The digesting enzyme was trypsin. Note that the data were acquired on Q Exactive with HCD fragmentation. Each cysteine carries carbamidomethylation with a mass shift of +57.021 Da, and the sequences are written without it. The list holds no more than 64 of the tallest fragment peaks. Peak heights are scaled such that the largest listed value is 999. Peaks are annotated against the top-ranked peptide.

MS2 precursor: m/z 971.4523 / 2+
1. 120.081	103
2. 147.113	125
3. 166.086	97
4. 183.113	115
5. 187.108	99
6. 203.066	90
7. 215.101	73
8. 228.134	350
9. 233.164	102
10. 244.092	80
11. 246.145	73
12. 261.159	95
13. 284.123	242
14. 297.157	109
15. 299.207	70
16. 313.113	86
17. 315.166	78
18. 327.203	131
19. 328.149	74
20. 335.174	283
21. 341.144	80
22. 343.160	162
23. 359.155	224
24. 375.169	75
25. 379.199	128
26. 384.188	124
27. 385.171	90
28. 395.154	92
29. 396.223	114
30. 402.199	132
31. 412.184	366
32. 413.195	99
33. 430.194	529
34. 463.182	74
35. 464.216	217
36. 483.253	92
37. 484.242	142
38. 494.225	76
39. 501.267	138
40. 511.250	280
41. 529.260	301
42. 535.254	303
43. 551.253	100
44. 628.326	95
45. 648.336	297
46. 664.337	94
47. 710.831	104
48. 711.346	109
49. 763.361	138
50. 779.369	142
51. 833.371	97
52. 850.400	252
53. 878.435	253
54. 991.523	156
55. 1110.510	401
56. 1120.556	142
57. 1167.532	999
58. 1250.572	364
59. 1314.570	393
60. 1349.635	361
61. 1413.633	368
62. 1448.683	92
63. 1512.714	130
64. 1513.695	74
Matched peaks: 147.113: y1 +K | 335.174: y3 +GM | 464.216: y4 +E | 535.254: y5 +A | 648.336: y6 +L | 763.361: y7 +D | 850.400: y8 +S | 1110.510: y10 +PY | 1167.532: y11 +G | 1314.570: y12 +M[Oxidation] | 1413.633: y13 +V | 1512.714: y14 +V | 203.066: b2 +DS | 359.155: b4 +VG | 430.194: b5 +A | 529.260: b6 +V | 628.326: b7 +V | 833.371: y8-NH3 | 1250.572: y12-CH4SO | 1349.635: y13-CH4SO | 284.123: b3-H2O | 341.144: b4-H2O | 412.184: b5-H2O | 511.250: b6-H2O | 402.199: a5 | 501.267: a6 | 187.108: int. SV | 228.134: int. VGA | 315.166: int. SVGA | 327.203: int. VGAV | 463.182: int. PYSD
Peptide call: DSVGAVVM[Oxidation]GPYSDLAEGMK
P(correct): 99%
Other candidates: none found
Chemical formula: C82H132N20O30S2 | Calculated monoisotopic mass: 1940.8860 Da | Cleavages seen: 14 of 18